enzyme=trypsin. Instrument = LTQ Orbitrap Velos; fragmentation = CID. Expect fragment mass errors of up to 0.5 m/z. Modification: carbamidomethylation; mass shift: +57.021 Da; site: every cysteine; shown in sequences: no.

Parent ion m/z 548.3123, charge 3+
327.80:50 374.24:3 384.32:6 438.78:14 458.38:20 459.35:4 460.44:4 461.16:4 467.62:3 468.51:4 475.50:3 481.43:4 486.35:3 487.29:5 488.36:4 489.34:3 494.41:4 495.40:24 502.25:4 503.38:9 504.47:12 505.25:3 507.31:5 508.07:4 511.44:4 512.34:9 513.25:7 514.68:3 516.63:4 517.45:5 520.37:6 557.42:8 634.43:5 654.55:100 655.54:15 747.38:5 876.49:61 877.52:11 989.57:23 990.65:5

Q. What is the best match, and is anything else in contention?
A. M(ox)IEPFLEIPVGIIR [98%]

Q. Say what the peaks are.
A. y4 458.38, y5 +V 557.42, y6 +P 654.55, y6^2+ 327.80, b4 487.29, b5 +F 634.43, b6 +L 747.38, b7 +E 876.49, b7^2+ 438.78, b8 +I 989.57, b8^2+ 495.40, b8-H2O^2+ 486.35, y4 isotope 459.35, y6 isotope 655.54, b7 isotope 877.52, b8 isotope 990.65